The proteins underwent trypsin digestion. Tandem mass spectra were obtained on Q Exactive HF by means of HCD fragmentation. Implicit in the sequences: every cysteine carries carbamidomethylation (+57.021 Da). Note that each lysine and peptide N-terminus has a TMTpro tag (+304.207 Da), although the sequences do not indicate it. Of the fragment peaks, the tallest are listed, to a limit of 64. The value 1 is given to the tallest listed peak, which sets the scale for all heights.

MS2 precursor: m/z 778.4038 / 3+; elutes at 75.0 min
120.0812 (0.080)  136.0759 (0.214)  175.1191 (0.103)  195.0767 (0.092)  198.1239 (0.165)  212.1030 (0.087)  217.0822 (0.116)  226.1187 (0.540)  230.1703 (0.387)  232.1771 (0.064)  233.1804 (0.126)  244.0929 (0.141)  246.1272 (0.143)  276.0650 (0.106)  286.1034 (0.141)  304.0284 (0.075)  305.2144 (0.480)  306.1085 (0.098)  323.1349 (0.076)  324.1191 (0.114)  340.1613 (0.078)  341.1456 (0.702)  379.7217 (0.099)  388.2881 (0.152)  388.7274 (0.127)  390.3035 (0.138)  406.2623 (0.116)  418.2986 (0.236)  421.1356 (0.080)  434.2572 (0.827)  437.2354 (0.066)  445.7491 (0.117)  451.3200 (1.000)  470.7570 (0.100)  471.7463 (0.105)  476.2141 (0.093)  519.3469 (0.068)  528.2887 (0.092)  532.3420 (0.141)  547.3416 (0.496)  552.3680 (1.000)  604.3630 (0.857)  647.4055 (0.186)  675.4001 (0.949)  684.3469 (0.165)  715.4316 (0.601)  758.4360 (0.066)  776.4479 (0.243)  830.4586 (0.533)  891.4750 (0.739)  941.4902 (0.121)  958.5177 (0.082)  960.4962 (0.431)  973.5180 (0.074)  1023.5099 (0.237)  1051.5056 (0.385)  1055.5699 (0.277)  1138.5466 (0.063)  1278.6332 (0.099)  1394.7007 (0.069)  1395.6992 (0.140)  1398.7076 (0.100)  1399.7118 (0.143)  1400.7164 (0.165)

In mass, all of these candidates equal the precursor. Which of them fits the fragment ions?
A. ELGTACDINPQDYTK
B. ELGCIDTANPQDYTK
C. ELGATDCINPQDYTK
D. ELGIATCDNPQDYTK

ELGATDCINPQDYTK, labeled C. Totals of matched b and y ions: 13 for A, 11 for B, 15 for C and 11 for D.

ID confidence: 0.99
Explained peaks: immonium Y (136.0759); internal PQ-CO (198.1239); internal NP (212.1030); internal TD (217.0822); internal PQ (226.1187); internal QD (244.0929); internal DC (276.0650); intact tag (305.2144); internal NPQ (340.1613); internal PQD (341.1456); a1 (406.2623); b1 (434.2572); y1 (451.3200); y5-H2O 2+ (470.7570); a2 (519.3469); y6 2+ (528.2887); b2 (547.3416); y2 (552.3680); b3 (604.3630); a4 (647.4055); b4 (675.4001); y3 (715.4316); b5-H2O (758.4360); b5 (776.4479); y4 (830.4586); b6 (891.4750); y5-NH3 (941.4902); y5 (958.5177); a7 (1023.5099); b7 (1051.5056); y6 (1055.5699); b9 (1278.6332)